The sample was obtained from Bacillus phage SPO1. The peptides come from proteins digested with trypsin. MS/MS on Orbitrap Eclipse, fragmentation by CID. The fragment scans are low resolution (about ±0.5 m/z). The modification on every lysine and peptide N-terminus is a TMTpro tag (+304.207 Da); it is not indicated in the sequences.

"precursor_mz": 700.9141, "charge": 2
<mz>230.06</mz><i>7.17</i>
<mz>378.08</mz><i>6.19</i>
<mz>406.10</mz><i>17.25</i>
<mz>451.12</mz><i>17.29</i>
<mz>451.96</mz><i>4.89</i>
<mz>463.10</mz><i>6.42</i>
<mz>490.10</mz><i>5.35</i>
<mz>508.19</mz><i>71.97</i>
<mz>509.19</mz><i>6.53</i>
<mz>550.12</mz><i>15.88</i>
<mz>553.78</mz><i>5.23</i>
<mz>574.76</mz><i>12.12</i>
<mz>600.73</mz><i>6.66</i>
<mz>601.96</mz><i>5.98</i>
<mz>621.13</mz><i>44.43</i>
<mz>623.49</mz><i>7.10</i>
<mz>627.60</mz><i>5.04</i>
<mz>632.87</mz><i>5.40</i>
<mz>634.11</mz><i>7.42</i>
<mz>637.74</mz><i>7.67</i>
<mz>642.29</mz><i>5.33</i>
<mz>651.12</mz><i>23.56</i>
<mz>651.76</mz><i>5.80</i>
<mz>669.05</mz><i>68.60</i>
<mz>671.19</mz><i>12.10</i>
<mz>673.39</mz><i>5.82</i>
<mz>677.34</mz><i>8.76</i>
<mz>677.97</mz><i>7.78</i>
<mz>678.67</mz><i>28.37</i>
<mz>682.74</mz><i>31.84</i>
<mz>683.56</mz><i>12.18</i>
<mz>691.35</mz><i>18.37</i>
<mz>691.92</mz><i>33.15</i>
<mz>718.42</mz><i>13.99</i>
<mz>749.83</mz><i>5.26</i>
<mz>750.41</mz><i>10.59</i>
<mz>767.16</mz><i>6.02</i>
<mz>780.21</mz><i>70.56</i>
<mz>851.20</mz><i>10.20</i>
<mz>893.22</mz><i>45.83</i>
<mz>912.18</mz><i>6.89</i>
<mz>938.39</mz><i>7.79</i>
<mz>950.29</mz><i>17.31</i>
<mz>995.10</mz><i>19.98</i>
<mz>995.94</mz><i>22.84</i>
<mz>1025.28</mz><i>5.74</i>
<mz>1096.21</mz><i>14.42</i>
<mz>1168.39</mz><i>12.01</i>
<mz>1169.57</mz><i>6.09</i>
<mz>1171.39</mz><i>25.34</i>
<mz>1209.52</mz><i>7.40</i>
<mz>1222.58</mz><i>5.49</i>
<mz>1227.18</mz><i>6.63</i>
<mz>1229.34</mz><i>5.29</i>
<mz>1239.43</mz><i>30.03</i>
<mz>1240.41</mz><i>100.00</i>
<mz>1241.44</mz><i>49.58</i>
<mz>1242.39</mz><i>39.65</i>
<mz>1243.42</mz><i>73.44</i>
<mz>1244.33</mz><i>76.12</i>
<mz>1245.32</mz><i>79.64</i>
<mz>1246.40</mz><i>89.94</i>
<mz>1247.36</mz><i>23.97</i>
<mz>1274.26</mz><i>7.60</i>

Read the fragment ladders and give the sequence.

With a charge of 2+, the precursor at m/z 700.9141 amounts to 1399.814 Da as a neutral molecule.

Reading from the C-terminal end, the y series starts at water plus a proton (19.018):
y1 451.12: +432.10 = K(+304.21)
y2 508.19: +57.07 = G
y3 621.13: +112.94 = L/I
y4 750.41: +129.28 = E
y5 851.20: +100.79 = T
y6 938.39: +87.19 = S
Going from the last y ion to the whole peptide (MH+): 462.43 = tentatively A + S, or G + T, after taking off the terminal +304.21, order unknown

The b series goes from the N-terminus, and its starting value is a proton (1.007):
b1 406.10: +405.09 = T with the terminal +304.21
b2 463.10: +57.00 = G
b3 550.12: +87.02 = S
b4 651.12: +101.00 = T
b5 780.21: +129.09 = E
b6 893.22: +113.01 = L/I
b7 950.29: +57.07 = G
MH+ less water exceeds the last b ion by 432.52, corresponding to K(+304.21)

TGSTEIGK, calculated mass 1399.817 Da, is the peptide that was matched. Caveat: nothing in these steps tells L from I.

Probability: 99%
Annotated peaks: y1 = 451.12, y2 = 508.19, y3 = 621.13, y4 = 750.41, y5 = 851.20, y6 = 938.39, b1 = 406.10, b2 = 463.10, b3 = 550.12, b4 = 651.12, b5 = 780.21, b6 = 893.22, b7 = 950.29, y2-H2O = 490.10, b4-NH3 = 634.11, a1 = 378.08, parent-H2O++ = 691.92, y1 isotope = 451.96, y2 isotope = 509.19